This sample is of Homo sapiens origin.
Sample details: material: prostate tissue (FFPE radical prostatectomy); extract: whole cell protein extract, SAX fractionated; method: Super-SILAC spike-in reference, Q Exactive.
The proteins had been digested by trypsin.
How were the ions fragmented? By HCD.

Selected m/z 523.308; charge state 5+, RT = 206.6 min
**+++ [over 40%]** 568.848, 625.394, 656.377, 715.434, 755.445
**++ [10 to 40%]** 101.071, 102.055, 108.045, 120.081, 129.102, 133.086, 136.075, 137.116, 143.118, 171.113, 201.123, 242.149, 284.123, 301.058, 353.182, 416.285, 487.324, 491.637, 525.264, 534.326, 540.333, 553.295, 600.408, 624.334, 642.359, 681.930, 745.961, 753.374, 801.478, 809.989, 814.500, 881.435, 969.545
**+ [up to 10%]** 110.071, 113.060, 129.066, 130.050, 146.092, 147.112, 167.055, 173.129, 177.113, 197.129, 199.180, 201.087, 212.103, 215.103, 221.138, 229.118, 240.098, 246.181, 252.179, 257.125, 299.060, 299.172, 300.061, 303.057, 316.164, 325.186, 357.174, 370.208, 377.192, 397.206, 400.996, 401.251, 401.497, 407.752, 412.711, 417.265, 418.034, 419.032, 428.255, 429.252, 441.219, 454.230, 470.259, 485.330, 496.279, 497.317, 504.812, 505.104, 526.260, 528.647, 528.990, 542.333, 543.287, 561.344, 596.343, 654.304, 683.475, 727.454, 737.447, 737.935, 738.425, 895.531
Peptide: VPADLGAEAGLQQLLGALRELPRPK (prob. 0.98)
Modifications: none | Matched intensity: 38% | Species: Homo sapiens
Peaks accounted for: 147.112 [y1], 497.317 [y4], 504.812 [y8++], 540.333 [y9++], 568.848 [y10++], 625.394 [y11++], 417.265 [y11+++], 681.930 [y12++], 745.961 [y13++], 809.989 [y14++], 197.129 [b2], 496.279 [b5], 553.295 [b6], 624.334 [b7], 753.374 [b8], 881.435 [b10], 129.102 [y1-H2O], 737.447 [y13-NH3++], 801.478 [y14-NH3++], 242.149 [int LGA], 284.123 [int PAD], 299.172 [int GLQ], 357.174 [int ADLG], 370.208 [int LQQ], 397.206 [int PADL], 454.230 [int PADLG], 525.264 [int PADLGA], 101.071 [Imm-Q], 102.055 [Imm-E]
Likely interfering peptide: IPAFLNVVDIAGLVK, 3+, precursor 523.66. Ions: 246.181 [y2], 416.285 [y4], 429.252 [b4], 487.324 [y5], 542.333 [b5], 600.408 [y6], 656.377 [b6], 715.434 [y7], 755.445 [b7], 814.500 [y8]